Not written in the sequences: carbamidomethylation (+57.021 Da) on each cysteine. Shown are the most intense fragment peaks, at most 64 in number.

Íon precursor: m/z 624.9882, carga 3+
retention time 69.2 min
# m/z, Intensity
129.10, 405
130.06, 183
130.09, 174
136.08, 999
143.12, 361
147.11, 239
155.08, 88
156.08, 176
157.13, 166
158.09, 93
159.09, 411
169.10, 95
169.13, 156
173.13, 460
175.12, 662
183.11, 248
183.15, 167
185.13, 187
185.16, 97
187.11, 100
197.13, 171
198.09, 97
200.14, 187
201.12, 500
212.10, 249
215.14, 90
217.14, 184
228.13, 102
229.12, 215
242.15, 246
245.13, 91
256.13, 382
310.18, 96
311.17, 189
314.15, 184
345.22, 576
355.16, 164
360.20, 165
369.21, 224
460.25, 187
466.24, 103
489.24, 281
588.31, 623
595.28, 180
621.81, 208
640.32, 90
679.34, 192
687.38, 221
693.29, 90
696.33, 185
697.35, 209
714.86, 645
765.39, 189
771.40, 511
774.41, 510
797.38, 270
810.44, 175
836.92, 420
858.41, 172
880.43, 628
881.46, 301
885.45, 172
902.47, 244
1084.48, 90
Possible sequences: {"QVVEAMEALQSVVEQGR": "99%"}
Modifications: none
Mass error: +0.9 ppm
Bond coverage: 9 of 16
Protein match: isoleucine--tRNA ligase (PTTT1_LOCUS22731, A0A8J9X4S7)
Position in protein: 809-825
Organism: Phaeodactylum tricornutum
Stretches of unproven order: Q1-V2, V3-A8, Q15-G16
Explained peaks: 175.12 is y1+, 360.20 is y3+, 489.24 is y4+, 588.31 is y5+, 687.38 is y6+, 774.41 is y7+, 902.47 is y8+, 228.13 is b2+, 858.41 is b8+, 158.09 is y1-NH3+, 885.45 is y8-NH3+, 310.18 is b3-NH3+, 200.14 is a2+

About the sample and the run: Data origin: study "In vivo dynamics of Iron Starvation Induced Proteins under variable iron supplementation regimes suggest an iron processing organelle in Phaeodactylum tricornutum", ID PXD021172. Species: Phaeodactylum tricornutum. Sample details: material: cells. Digestion enzyme: trypsin. Measured on Q Exactive Plus.